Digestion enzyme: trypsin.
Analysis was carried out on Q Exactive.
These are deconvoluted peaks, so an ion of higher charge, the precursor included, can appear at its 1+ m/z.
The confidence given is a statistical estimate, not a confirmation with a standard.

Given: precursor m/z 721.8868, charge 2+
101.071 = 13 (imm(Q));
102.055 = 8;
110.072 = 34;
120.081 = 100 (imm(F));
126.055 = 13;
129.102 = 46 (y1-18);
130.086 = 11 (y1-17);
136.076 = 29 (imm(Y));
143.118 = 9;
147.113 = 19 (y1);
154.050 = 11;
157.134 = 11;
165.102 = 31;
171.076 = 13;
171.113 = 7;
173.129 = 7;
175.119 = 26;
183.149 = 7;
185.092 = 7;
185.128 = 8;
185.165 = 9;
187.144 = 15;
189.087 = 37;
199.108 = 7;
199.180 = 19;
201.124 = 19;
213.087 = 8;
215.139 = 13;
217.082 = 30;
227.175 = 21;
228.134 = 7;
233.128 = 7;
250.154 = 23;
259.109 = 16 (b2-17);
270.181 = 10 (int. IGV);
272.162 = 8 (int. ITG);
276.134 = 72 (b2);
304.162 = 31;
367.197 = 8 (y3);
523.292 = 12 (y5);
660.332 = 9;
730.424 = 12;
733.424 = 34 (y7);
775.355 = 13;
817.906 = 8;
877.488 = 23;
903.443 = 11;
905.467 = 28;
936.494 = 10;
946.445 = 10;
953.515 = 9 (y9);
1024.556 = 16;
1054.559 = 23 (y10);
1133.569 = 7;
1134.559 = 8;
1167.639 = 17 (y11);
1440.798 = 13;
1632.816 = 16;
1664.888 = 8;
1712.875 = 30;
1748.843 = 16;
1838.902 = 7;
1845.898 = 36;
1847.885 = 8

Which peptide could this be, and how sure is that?
FQITGYPIGVGYK, probability 0.99

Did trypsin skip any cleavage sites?
No, none.